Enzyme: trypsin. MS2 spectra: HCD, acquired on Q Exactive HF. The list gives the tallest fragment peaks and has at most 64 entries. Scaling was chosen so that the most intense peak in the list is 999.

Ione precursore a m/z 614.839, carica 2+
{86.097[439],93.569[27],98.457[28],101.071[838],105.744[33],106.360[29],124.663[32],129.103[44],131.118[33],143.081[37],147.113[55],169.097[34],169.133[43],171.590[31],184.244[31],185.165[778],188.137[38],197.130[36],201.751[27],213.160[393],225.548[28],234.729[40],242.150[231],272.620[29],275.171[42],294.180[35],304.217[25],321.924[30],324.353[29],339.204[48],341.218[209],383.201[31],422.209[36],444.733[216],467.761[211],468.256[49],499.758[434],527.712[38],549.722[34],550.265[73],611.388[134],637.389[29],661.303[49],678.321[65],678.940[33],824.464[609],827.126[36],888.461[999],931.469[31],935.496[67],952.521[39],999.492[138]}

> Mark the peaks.
86.10 is imm L/I, 101.07 is imm Q, 129.10 is y1-H2O, 147.11 is y1, 185.17 is a2, 213.16 is b2, 242.15 is internal IQ, 275.17 is y3, 339.20 is internal IQP, 341.22 is b3, 422.21 is y4, 444.73 is y8(2+), 550.27 is y5, 661.30 is y6-NH3, 678.32 is y6, 824.46 is y8-CH4SO, 888.46 is y8, 952.52 is y9-CH4SO, 999.49 is y9-NH3

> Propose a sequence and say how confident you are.
1. VIQPLQQM[+15.9949]GAK (99%)